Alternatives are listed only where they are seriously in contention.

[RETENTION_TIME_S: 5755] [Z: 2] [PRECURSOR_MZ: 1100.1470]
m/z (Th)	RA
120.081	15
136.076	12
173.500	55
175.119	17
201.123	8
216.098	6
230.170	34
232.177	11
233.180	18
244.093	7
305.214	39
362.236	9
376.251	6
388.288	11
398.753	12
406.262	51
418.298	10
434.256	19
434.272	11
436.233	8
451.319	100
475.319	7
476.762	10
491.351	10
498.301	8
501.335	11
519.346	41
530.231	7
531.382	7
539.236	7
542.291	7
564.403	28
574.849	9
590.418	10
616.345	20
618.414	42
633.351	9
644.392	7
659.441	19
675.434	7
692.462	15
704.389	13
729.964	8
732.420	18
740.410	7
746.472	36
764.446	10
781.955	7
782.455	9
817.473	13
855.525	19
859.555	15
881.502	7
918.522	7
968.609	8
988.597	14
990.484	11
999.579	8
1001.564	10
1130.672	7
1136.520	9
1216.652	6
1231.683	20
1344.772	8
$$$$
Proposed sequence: (+304.21)-TIVQLENEIYQIK(+304.21)
Confidence in the match: 0.99
Molecular formula: C88[13C]14H169N19[15N]4O29 | Intensity explained: 49% | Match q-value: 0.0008 | Precursor neutral mass: 2198.279 Da
Peak annotations: immonium Y (136.076); EN-CO internal (216.098); EN internal (244.093); whole tag (305.214); b1 (406.262); y1 (451.319); a2 (491.351); b2-H2O (501.335); b2 (519.346); y2 (564.403); a3 (590.418); b3 (618.414); y3-NH3 (675.434); y3 (692.462); b4 (746.472); y4 (855.525); b5 (859.555); y5 (968.609); b6 (988.597); b8 (1231.683); b9 (1344.772)

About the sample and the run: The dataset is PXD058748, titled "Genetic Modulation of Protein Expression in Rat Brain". The sample comes from Rattus norvegicus. Sample details: material: whole brain. The proteins were cleaved with trypsin. Tandem mass spectra were obtained on Orbitrap Fusion by means of HCD fragmentation.